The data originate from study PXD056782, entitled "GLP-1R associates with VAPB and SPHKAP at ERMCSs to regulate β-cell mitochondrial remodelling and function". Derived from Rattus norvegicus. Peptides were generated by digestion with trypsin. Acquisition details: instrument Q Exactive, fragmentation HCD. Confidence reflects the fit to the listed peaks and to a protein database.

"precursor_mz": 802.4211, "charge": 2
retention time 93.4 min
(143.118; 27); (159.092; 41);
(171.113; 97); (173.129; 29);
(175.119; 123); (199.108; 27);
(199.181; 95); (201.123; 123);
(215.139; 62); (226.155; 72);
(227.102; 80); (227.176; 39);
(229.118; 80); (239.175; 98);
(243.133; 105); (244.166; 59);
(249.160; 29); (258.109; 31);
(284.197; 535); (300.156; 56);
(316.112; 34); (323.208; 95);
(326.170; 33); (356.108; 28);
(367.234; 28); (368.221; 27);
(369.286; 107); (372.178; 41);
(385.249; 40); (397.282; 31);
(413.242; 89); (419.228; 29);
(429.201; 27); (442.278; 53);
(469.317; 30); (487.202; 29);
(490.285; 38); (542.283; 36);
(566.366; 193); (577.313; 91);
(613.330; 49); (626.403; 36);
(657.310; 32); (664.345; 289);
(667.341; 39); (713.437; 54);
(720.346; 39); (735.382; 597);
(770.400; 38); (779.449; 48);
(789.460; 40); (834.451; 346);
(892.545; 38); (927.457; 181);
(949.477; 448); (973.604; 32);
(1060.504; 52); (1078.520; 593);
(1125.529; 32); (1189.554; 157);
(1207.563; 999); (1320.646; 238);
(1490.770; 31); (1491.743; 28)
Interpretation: LGLIEEDVASSCVLR
Certainty: very high
Alternative assignments: none
Mods: none | Matched intensity: 72% | Bond coverage: 11 of 14 | Protein's organism: Rattus norvegicus | Measured neutral mass: 1602.828 Da | Residues the ladder does not order: L1-G2, C12-L14
Ions assigned: a(2)+ = 143.118, b(2)+ = 171.113, y(1)+ = 175.119, internal-LI-CO = 199.181, internal-IE-CO = 215.139, internal-LI = 227.176, internal-IE = 243.133, b(3)+ = 284.197, a(4)+ = 369.286, internal-IEE = 372.178, b(4)+ = 397.282, internal-GLIE = 413.242, internal-IEED = 487.202, y(4)+ = 490.285, y(5)+ = 577.313, y(6)+ = 664.345, y(7)+ = 735.382, b(7)+ = 770.400, y(8)+ = 834.451, y(9)+ = 949.477, y(10)-H2O+ = 1060.504, y(10)+ = 1078.520, y(11)-H2O+ = 1189.554, y(11)+ = 1207.563, y(12)+ = 1320.646